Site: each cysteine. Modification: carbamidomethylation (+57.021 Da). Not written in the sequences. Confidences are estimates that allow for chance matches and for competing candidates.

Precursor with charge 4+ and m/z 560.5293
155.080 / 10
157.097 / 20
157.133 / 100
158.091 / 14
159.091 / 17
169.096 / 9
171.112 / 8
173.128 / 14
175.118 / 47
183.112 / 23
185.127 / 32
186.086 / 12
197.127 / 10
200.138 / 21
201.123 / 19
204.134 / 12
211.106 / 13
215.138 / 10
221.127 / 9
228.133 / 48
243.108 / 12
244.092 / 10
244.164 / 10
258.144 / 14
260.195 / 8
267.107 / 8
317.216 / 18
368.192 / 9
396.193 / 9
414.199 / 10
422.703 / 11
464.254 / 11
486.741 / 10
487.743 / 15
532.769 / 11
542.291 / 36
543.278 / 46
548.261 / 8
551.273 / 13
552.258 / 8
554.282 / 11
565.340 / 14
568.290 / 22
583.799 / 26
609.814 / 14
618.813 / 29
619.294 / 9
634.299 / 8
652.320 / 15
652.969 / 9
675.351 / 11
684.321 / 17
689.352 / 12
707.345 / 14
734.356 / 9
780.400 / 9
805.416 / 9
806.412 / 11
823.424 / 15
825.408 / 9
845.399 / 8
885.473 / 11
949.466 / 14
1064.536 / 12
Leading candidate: AIVGANAFQHESGIHQDGM[Oxidation]IK (90%)
Formula: C96H151N29O31S
Monoisotopic mass: 2238.0852 Da
Error: +1.3 ppm
Intensity explained: 32%
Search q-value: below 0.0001
Precursor neutral mass: 2238.088 Da
Stretches of unproven order: A1-I2, V3-A7, F8-Q9, H10-E11, S12-I14, G18-M19, I20-K21
Fragment annotation:
260.20	y2
464.25	y4
707.35	y6
422.70	y7++
551.27	y10++
684.32	y12++
548.26	y14+++
185.13	b2
554.28	b16+++
780.40	y7-CH4SO
652.32	y12-CH4SO++
689.35	b14-H2O++
157.13	a2
228.13	internal VGA
243.11	internal GAN
258.14	internal SGI

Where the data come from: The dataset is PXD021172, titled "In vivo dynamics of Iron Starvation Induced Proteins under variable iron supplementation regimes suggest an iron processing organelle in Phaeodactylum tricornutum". Derived from Phaeodactylum tricornutum. The sample: material: cells. Enzyme used for proteolysis: trypsin. The measurements were made on Q Exactive Plus.